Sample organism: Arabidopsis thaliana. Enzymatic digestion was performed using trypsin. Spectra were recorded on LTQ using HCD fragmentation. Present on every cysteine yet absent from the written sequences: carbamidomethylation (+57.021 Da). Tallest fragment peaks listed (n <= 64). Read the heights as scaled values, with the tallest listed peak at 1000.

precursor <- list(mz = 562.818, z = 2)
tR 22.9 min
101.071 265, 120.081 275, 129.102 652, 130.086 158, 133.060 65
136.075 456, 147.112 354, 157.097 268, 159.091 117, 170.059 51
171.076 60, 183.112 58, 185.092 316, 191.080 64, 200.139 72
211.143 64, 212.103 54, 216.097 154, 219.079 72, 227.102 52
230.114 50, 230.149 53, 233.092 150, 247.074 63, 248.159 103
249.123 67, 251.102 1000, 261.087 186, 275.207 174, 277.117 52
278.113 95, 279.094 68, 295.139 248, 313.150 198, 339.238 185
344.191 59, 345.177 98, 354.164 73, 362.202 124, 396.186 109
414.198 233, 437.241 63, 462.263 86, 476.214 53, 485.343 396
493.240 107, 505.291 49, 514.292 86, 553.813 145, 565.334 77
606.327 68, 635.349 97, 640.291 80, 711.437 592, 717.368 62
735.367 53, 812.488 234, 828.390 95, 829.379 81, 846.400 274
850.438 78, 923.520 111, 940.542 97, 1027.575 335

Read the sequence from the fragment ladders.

The neutral mass of the precursor (m/z 562.818, 2+) is 1123.621 Da.

We read the y series from the C-terminus, starting from water plus a proton (19.018):
y1 147.112: +128.094 = K
y2 275.207: +128.095 = K
y4 485.343: +210.136 = a gap that may be L/I + P (this step gives no order)
y6 711.437: +226.094 = a gap that may be E + P (this step gives no order)
y7 812.488: +101.051 = T
y8 940.542: +128.054 = Q
y9 1027.575: +87.033 = S
Subtracting the last y ion from MH+: 97.05 = P

Reading from the N-terminal end, the b series starts at a proton (1.007):
b2 185.092: +184.085 = a gap that may be P + S (this step gives no order)
b3 313.150: +128.058 = Q
b4 414.198: +101.048 = T
b6 640.291: +226.093 = a gap that may be E + P (this step gives no order)

That gives PSQT[226.093][210.136]KK; these steps do not settle the rest.

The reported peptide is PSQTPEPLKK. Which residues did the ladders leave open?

- PE: calculated 226.095, observed 226.093
- PL: calculated 210.137, observed 210.136
The peptide's calculated mass is 1123.624 Da.

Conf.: confident, 99%
Identified fragments: {"147.112": "y1", "275.207": "y2", "485.343": "y4", "711.437": "y6", "812.488": "y7", "940.542": "y8", "1027.575": "y9", "514.292": "y9^2", "185.092": "b2", "313.150": "b3", "414.198": "b4", "640.291": "b6", "129.102": "y1-18", "130.086": "y1-17", "923.520": "y8-17", "462.263": "y8-17^2", "505.291": "y9-18^2", "295.139": "b3-18", "396.186": "b4-18", "493.240": "b5-18", "157.097": "a2", "553.813": "parent-18^2", "211.143": "PL internal", "212.103": "QT-18 internal", "216.097": "SQ internal", "227.102": "PE internal", "230.114": "QT internal", "339.238": "PLK internal", "437.241": "PEPL internal", "565.334": "PEPLK internal", "101.071": "immonium Q"}